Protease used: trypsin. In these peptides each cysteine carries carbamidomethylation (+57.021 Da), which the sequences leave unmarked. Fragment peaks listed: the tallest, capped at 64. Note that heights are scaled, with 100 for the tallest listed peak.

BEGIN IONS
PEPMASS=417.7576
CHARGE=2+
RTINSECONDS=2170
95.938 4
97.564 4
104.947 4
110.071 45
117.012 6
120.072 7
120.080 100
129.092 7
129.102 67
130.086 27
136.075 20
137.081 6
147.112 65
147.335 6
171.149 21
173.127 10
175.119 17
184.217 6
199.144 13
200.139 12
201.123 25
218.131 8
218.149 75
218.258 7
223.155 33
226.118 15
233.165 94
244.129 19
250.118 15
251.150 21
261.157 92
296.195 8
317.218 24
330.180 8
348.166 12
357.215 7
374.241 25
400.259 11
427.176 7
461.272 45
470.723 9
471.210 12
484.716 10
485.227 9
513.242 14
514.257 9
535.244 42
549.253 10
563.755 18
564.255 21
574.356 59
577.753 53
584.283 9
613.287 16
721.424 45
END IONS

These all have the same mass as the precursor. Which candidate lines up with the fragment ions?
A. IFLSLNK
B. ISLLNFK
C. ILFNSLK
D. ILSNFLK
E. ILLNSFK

Pick A, IFLSLNK.

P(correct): 99%
Peak assignments: 120.080 (Imm-F) | 233.165 (a2) | 261.157 (b2) | 129.102 (y1-H2O) | 147.112 (y1) | 574.356 (b5) | 461.272 (b4) | 721.424 (y6) | 130.086 (y1-NH3) | 201.123 (int LS) | 374.241 (b3) | 244.129 (y2-NH3) | 173.127 (int LS-CO) | 357.215 (y3-NH3)